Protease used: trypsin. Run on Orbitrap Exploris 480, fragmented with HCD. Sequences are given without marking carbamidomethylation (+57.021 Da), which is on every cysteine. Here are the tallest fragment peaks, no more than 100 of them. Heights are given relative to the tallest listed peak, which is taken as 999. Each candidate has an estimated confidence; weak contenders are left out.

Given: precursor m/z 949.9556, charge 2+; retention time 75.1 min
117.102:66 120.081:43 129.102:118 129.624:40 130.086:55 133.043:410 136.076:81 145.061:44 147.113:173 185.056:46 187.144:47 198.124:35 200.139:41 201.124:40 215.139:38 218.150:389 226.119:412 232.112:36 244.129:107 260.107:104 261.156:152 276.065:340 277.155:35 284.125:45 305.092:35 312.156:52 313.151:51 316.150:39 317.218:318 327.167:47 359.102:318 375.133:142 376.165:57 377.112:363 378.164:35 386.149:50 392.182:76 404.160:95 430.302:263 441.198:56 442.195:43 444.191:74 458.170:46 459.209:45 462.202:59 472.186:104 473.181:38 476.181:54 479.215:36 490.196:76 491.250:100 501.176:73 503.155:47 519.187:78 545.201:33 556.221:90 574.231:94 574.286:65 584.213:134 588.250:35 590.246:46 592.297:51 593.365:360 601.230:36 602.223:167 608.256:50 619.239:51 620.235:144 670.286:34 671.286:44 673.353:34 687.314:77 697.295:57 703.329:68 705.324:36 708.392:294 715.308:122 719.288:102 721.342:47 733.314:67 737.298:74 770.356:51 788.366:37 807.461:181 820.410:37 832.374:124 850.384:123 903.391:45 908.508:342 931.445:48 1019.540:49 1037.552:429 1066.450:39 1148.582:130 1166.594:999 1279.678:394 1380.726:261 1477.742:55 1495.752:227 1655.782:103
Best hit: GSVCDTIEETVDYLVAK (0.99)
Modifications: only the fixed ones | Calculated monoisotopic mass: 1897.8979 Da | Backbone bonds with an ion: 15 of 16 | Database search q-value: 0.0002 | Neutral mass: 1897.897 Da
Peak labels:
- 1166.59: y10
- 1037.55: y9
- 226.12: b3-18
- 133.04: imm(C(cam))
- 1279.68: y11
- 218.15: y2
- 377.11: int(CDT)
- 593.37: y5
- 908.51: y8
- 276.07: int(CD)
- 317.22: y3
- 359.10: int(CDT-18)
- 708.39: y6
- 430.30: y4
- 1380.73: y12
- 1495.75: y13
- 807.46: y7
- 147.11: y1
- 602.22: b6-18
- 620.24: b6
- 375.13: int(VCD)
- 1148.58: y10-18
- 715.31: b7-18
- 129.10: y1-18
- 244.13: b3
- 260.11: int(VC)
- 1655.78: y14
- 491.25: int(VDYL)
- 404.16: b4
- 136.08: imm(Y)
- 519.19: b5
- 490.20: int(CDTI)
- 392.18: int(DYL)
- 501.18: b5-18
- 733.31: b7
- 376.17: a4
- 1477.74: y13-18
- 130.09: y1-17
- 476.18: int(VCDT)
- 386.15: b4-18
- 1019.54: y9-18
- 187.14: int(TI-28)
- 459.21: int(DTIE)
- 145.06: b2
- 200.14: y2-18
- 201.12: y2-17
- 316.15: int(TVD)
- 215.14: int(TI)
- 232.11: int(VC-28)
- 479.22: int(TVDY)
- 705.32: a7
- 277.16: int(YL)
- 378.16: int(VDY)